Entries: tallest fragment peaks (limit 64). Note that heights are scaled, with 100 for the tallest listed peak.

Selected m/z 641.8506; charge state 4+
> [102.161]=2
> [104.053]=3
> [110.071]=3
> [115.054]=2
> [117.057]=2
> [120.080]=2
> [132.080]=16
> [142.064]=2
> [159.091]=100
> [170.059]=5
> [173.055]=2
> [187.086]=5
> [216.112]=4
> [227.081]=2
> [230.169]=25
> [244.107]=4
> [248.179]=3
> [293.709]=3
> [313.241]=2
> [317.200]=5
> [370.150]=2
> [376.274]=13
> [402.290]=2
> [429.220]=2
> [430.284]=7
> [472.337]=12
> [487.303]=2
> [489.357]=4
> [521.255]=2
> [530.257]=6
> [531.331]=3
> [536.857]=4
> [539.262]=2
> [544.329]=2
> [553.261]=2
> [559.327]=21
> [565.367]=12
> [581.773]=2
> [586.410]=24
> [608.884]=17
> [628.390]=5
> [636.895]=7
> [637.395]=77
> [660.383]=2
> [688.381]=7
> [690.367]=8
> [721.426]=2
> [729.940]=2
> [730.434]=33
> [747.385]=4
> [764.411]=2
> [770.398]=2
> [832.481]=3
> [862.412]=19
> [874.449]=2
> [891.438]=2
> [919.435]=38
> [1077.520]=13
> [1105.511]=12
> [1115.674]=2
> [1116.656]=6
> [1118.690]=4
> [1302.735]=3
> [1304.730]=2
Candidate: [+229.1629]-SIEMGDGWWGSGEK[+229.1629]PLK[+229.1629], 0.99
Modified residues: a TMT 6/10/11-plex tag on the N-terminus, a TMT 6/10/11-plex tag on K14 and a TMT 6/10/11-plex tag on K17; Formula: C108[13C]12H185N24[15N]3O32S; Calculated mass: 2563.3713 Da; Share of listed intensity explained: 82%; Bonds covered: 16 of 16; From protein: Epoxide hydrolase 1 (EPHX1L, E1C7F4); Location: 53-69; Protein's organism: Gallus gallus; Precursor neutral mass: 2563.373 Da; Residues whose order the peaks leave open: none
Peak annotations:
> [102.161]=2 (?)
> [104.053]=3 (Imm-M)
> [110.071]=3 (?)
> [115.054]=2 (?)
> [117.057]=2 (?)
> [120.080]=2 (?)
> [132.080]=16 (?)
> [142.064]=2 (?)
> [159.091]=100 (Imm-W)
> [170.059]=5 (?)
> [173.055]=2 (int GD)
> [187.086]=5 (?)
> [216.112]=4 (int GW-CO)
> [227.081]=2 (?)
> [230.169]=25 (whole tag)
> [244.107]=4 (int GW)
> [248.179]=3 (?)
> [293.709]=3 (y3++)
> [313.241]=2 (?)
> [317.200]=5 (b1)
> [370.150]=2 (?)
> [376.274]=13 (y1)
> [402.290]=2 (a2)
> [429.220]=2 (?)
> [430.284]=7 (b2)
> [472.337]=12 (y4++)
> [487.303]=2 (int EK[+229.1629])
> [489.357]=4 (y2)
> [521.255]=2 (?)
> [530.257]=6 (?)
> [531.331]=3 (a3)
> [536.857]=4 (y5++)
> [539.262]=2 (?)
> [544.329]=2 (int GEK[+229.1629])
> [553.261]=2 (?)
> [559.327]=21 (b3)
> [565.367]=12 (y6++)
> [581.773]=2 (?)
> [586.410]=24 (y3)
> [608.884]=17 (y7++)
> [628.390]=5 (y8-H2O++)
> [636.895]=7 (?)
> [637.395]=77 (y8++)
> [660.383]=2 (?)
> [688.381]=7 (?)
> [690.367]=8 (b4)
> [721.426]=2 (y9-H2O++)
> [729.940]=2 (?)
> [730.434]=33 (y9++)
> [747.385]=4 (b5)
> [764.411]=2 (?)
> [770.398]=2 (?)
> [832.481]=3 (?)
> [862.412]=19 (b6)
> [874.449]=2 (?)
> [891.438]=2 (a7)
> [919.435]=38 (b7)
> [1077.520]=13 (a8)
> [1105.511]=12 (b8)
> [1115.674]=2 (?)
> [1116.656]=6 (?)
> [1118.690]=4 (?)
> [1302.735]=3 (?)
> [1304.730]=2 (?)

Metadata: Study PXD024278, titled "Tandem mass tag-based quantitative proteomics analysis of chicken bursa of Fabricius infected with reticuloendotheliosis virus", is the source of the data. The sample was sourced from Gallus gallus. Recorded for this sample: strain: specific-pathogen-free chicken; material: bursa of Fabricius; fraction: 5. Digest: trypsin. These are HCD spectra acquired on Q Exactive Plus.